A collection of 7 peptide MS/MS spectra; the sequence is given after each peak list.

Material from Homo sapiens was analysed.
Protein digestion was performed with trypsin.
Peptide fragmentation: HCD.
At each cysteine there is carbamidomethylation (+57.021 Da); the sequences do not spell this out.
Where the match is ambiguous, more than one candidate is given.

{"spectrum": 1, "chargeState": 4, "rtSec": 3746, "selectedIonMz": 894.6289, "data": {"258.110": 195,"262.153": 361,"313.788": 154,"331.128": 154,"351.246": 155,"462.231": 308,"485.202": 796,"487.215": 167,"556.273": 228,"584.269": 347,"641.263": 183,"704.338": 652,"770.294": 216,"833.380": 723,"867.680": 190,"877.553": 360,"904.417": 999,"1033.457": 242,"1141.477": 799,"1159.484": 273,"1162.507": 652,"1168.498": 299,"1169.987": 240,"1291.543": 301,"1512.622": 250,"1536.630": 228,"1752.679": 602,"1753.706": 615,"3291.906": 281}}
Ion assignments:
mz,ion
262.15,y2 +SR
462.23,y4 +AE
704.34,y6 +NQ
833.38,y7 +E
904.42,y8 +A
1033.46,y9 +E
1162.51,y10 +E
1291.54,y11 +E
1536.63,y13 +NM
1168.50,y21++
258.11,b2 +QE
1141.48,b12
1159.48,y21-H2O++
331.13,int(SEN)
485.20,int(PSGNE)
584.27,int(PSGNEV)
Peptide candidates:
#1 QEPEVNGGSGDAVPSGNEVSENMEEEAENQAESR	90%
Mods: none
Explained intensity: 67%
Bond coverage: 12 of 33
Protein match: Nuclear autoantigenic sperm protein (NASP, P49321)
Location: 737-770
Precursor neutral mass: 3574.486 Da

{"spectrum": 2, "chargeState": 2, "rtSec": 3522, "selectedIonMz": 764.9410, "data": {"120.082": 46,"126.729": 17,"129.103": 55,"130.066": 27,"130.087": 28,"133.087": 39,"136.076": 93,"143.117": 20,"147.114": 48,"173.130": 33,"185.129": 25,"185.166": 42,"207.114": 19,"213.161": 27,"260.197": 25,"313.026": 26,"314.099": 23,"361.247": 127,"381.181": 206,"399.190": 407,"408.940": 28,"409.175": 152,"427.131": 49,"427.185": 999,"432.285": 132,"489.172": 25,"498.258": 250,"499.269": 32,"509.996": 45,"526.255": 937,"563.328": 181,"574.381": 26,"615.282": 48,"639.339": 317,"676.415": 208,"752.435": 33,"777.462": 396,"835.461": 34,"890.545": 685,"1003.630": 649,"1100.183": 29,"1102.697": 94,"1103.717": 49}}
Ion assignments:
mz,ion
147.11,y1 +K
260.20,y2 +L
361.25,y3 +T
432.29,y4 +A
563.33,y5 +M
676.42,y6 +I
777.46,y7 +T
890.55,y8 +L
1003.63,y9 +I
1102.70,y10 +V
314.10,b3 +(-17.03)-QDS
427.19,b4 +L
526.26,b5 +V
639.34,b6 +I
129.10,y1-H2O
130.09,y1-NH3
409.18,b4-H2O
835.46,b8-H2O
399.19,a4
498.26,a5
185.17,int(LV-CO)
213.16,int(LV)
Peptide candidates:
#1 (-17.03)-QDSLVILTIMATLK	99%
Mods: cyclisation to pyroglutamate on the N-terminus
Explained intensity: 86%
Bond coverage: 11 of 13
Protein match: Transmembrane protein 106C (TMEM106C, Q9BVX2)
Location: 128-141
Precursor neutral mass: 1527.867 Da

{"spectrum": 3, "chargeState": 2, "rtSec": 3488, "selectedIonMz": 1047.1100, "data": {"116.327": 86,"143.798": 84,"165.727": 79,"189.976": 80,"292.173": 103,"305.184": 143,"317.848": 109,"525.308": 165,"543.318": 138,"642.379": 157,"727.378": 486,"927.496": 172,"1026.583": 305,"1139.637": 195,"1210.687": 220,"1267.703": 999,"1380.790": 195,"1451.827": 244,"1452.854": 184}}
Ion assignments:
mz,ion
305.18,y3 +ASK
727.38,y7
927.50,y9 +TV
1139.64,y11 +LV
1210.69,y12 +A
1267.70,y13 +G
1380.79,y14 +L
1451.83,y15 +A
543.32,b6
642.38,b7 +V
525.31,b6-H2O
Peptide candidates:
#1 TVLTGAVALGALVTVGAFFASK	90%
Mods: none
Explained intensity: 75%
Bond coverage: 9 of 21
Protein match: Bcl-2-like protein 2 (BCL2L2, Q92843)
Location: 172-193
Precursor neutral mass: 2092.205 Da

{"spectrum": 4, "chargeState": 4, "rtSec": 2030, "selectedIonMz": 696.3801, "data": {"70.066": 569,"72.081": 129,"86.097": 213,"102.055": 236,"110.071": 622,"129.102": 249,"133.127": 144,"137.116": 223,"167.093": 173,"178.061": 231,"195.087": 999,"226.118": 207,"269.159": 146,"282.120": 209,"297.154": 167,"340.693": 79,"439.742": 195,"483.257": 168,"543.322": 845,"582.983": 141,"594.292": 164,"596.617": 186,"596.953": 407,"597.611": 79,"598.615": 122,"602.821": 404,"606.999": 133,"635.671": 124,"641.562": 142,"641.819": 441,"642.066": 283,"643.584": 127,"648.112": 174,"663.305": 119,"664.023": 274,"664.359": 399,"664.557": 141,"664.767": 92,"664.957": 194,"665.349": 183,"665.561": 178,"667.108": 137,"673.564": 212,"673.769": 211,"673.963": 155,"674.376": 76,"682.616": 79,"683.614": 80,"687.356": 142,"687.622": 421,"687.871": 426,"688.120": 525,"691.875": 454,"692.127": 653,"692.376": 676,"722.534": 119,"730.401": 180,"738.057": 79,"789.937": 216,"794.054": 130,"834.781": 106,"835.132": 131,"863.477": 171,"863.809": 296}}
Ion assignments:
mz,ion
543.32,y5
340.69,y6++ +H
439.74,y8++ +PT
483.26,y9++ +S
602.82,y12++ +PAA
664.02,y19+++
730.40,y21+++ +AK
863.48,y25+++
195.09,b2 +GH
282.12,b3 +S
594.29,b6 +AQI
789.94,b15++
582.98,b17+++ +PA
635.67,b19+++ +AS
167.09,a2
691.88,parent-H2O++++
692.13,parent-NH3++++
70.07,P immonium
86.10,L/I immonium
110.07,H immonium
664.36,y19+++ iso1
692.38,parent-NH3++++ iso1
863.81,y25+++ iso1
Peptide candidates:
#1 GHSAQIAKPIRPGQHPAASPTHPSAIR	90%
Mods: none
Explained intensity: 51%
Bond coverage: 10 of 26
Protein match: Kinesin-1 heavy chain (KIF5B, P33176)
Location: 915-941
Precursor neutral mass: 2781.491 Da

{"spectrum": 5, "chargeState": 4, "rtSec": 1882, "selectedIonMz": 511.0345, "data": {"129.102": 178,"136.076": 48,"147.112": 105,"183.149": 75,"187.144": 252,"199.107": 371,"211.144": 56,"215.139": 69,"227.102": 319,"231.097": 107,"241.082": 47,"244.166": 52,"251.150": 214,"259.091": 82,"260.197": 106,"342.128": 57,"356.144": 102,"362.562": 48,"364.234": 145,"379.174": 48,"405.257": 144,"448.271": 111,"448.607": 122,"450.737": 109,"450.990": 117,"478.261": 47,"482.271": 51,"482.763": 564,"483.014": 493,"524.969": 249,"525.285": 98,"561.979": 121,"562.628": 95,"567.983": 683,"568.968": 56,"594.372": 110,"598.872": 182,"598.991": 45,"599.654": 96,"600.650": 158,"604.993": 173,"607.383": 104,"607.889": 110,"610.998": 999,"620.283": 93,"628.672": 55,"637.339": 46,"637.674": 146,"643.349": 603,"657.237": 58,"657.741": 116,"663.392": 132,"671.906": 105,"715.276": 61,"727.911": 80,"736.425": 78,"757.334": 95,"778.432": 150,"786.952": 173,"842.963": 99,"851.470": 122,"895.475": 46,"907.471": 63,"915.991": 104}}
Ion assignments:
mz,ion
147.11,y1 +K
244.17,y2 +P
594.37,y5 +PPR
607.38,y10++
405.26,y10+++
671.91,y11++ +E
448.27,y11+++
736.43,y12++ +E
786.95,y13++ +T
524.97,y13+++
851.47,y14++ +E
567.98,y14+++
915.99,y15++ +E
611.00,y15+++
643.35,y16+++ +P
482.76,y16++++
211.14,b2 +IP
129.10,y1-H2O
598.87,y10-NH3++
663.39,y11-NH3++
727.91,y12-NH3++
778.43,y13-NH3++
842.96,y14-NH3++
907.47,y15-NH3++
183.15,a2
199.11,int(PE-CO)
227.10,int(PE)
231.10,int(ET)
241.08,int(EE-H2O)
259.09,int(EE)
356.14,int(PEE)
715.28,int(PEETEE)
448.61,y11+++ iso1
483.01,y16++++ iso1
607.89,y10++ iso1
Peptide candidates:
#1 IPEETEEPIRPRPPRPK	99%
Mods: none
Explained intensity: 72%
Bond coverage: 10 of 16
Protein match: Anthrax toxin receptor 2 (ANTXR2, P58335)
Location: 418-434
Precursor neutral mass: 2040.109 Da

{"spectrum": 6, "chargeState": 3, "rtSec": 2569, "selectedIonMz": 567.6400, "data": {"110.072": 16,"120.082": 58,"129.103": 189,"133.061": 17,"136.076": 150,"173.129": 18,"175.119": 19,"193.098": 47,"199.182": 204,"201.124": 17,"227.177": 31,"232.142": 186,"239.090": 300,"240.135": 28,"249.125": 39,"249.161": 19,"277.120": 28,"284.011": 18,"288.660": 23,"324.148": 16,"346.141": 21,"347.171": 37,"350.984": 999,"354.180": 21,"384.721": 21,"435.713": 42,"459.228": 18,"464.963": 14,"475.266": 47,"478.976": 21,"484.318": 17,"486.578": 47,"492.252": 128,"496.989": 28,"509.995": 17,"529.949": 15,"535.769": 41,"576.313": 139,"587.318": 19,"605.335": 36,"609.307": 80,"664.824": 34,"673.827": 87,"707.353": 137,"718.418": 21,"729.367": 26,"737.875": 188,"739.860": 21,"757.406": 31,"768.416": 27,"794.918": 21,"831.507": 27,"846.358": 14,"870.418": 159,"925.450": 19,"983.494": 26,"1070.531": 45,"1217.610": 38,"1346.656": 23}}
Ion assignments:
mz,ion
175.12,y1 +R
232.14,y2 +G
347.17,y3 +D
475.27,y4 +K
576.31,y5 +T
288.66,y5++
707.35,y6 +M
354.18,y6++
870.42,y7 +Y
435.71,y7++
983.49,y8 +I
492.25,y8++
1070.53,y9 +S
535.77,y9++
1217.61,y10 +F
609.31,y10++
1346.66,y11 +E
673.83,y11++
737.88,y12++ +K
529.95,y13+++ +I
227.18,b2 +LI
484.32,b4 +KE
718.42,b6 +FS
831.51,b7 +I
664.82,y11-H2O++
729.37,y12-NH3++
199.18,a2
173.13,int(SI-CO)
201.12,int(SI)
249.13,int(EF-CO)
277.12,int(EF)
120.08,F immonium
136.08,Y immonium
Peptide candidates:
#1 LIKEFSIYMTKDGR	90%
Mods: none
Explained intensity: 52%
Bond coverage: 13 of 13
Protein match: Aspartate aminotransferase, mitochondrial (GOT2, P00505)
Location: 394-407
Precursor neutral mass: 1699.898 Da

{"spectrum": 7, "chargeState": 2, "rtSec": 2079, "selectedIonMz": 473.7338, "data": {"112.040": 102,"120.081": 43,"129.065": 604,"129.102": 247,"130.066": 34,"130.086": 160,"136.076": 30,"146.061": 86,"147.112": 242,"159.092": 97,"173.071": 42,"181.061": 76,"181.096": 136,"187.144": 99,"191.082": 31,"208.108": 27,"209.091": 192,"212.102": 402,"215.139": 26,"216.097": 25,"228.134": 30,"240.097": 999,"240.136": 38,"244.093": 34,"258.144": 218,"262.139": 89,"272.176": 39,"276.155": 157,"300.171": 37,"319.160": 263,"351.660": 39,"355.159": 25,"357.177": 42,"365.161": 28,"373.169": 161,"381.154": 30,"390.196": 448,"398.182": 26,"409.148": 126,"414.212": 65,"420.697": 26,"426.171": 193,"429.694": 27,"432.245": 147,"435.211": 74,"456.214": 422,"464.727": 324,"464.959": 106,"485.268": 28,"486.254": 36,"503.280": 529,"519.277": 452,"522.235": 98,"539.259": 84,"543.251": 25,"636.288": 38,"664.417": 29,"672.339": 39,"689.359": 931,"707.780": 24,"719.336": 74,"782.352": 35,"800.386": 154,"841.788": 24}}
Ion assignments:
mz,ion
147.11,y1 +K
276.16,y2 +E
390.20,y3 +N
503.28,y4 +L
689.36,y5 +W
129.10,y1-H2O
130.09,y1-NH3
258.14,y2-H2O
373.17,y3-NH3
485.27,y4-H2O
486.25,y4-NH3
800.39,y6-NH3
240.10,b2-H2O
426.17,b3-H2O
539.26,b4-H2O
464.73,parent-H2O++
216.10,int(NE-CO)
228.13,int(LN)
244.09,int(NE)
272.18,int(WL-CO)
300.17,int(WL)
357.18,int(LNE)
414.21,int(WLN)
543.25,int(WLNE)
159.09,W immonium
Peptide candidates:
#1 (+42.01)-SQWLNEK	99%
Mods: acetylation on the N-terminus
Explained intensity: 56%
Bond coverage: 5 of 6
Precursor neutral mass: 945.453 Da